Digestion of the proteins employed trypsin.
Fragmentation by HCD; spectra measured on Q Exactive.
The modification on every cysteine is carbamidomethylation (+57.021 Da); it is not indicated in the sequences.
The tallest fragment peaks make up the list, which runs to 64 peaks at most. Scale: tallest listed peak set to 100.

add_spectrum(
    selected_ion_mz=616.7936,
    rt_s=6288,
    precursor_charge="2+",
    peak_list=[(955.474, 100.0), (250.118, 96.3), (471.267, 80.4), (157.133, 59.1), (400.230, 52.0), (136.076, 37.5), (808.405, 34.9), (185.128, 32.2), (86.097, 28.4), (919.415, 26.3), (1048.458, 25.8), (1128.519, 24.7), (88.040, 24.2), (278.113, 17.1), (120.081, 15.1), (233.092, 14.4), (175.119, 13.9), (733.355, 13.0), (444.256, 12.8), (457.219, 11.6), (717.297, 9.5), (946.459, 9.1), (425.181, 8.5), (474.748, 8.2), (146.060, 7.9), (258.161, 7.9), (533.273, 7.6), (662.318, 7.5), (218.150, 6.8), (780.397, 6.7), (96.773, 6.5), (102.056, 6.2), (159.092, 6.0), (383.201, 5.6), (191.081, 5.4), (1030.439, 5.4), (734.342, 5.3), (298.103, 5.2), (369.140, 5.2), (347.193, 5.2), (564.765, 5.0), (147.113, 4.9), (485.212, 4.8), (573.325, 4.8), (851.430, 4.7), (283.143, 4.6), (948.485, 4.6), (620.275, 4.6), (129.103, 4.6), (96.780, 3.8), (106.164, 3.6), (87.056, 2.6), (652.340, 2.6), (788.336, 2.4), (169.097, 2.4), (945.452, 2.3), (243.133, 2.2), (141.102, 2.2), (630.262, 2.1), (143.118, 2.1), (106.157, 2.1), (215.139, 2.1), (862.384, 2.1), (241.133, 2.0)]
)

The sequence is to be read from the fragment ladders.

For precursor m/z 616.7936 and charge 2+: neutral mass 1231.573 Da.

Here is the y series, read from the C-terminus and starting from water plus a proton (19.018):
y1 147.113: +128.095 = K
y2 218.150: +71.037 = A
y3 347.193: +129.043 = E
y4 533.273: +186.080 = W
y5 662.318: +129.045 = E
y6 733.355: +71.037 = A
y? 919.415: +186.060 = a gap consistent with W, or A + D, or E + G
y? 1048.458: +129.043 = E
The gap from the last y ion to the whole peptide (MH+) is 184.12, which corresponds to a gap consistent with A + L/I

The steps fix (184.12 Da)E(186.060 Da)AEWEAK, where a mass stands for residues that they leave open.

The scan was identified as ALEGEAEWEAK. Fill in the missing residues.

The gap of 184.12 is AL, calculated 184.121.
The gap of 186.060 is GE, calculated 186.064.
The peptide's calculated mass is 1231.572 Da.

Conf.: 0.99
Fragment ions: 157.133 is a2; 185.128 is b2; 86.097 is immonium L/I; 919.415 is y8; 1048.458 is y9; 733.355 is y6; 533.273 is y4; 662.318 is y5; 218.150 is y2; 102.056 is immonium E; 159.092 is immonium W; 1030.439 is y9-18; 347.193 is y3; 147.113 is y1; 129.103 is y1-18